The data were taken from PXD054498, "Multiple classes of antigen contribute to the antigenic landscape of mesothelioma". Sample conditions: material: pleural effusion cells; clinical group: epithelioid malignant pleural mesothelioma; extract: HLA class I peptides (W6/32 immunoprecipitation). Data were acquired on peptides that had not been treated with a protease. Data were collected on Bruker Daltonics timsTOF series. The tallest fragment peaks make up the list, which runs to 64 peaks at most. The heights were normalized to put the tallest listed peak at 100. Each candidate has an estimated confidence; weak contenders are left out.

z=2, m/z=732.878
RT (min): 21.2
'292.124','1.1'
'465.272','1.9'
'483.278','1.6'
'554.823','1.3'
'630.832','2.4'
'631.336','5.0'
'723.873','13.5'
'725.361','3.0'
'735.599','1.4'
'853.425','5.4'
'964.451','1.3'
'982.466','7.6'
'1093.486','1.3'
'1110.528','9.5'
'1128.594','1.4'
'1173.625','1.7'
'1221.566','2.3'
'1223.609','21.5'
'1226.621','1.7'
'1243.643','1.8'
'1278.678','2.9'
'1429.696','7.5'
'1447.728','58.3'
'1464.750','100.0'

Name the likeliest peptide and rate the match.
QILQEKNRYSW
Match confidence: 99%
Not ruled out: none close

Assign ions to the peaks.
292.124 → y2
465.272 → b4-H2O
630.832 → b10++
723.873 → parent-H2O++
853.425 → y6
964.451 → y7-H2O
982.466 → y7
1093.486 → y8-NH3
1110.528 → y8
1173.625 → b9
1223.609 → y9
1243.643 → b10-NH3
1464.750 → parent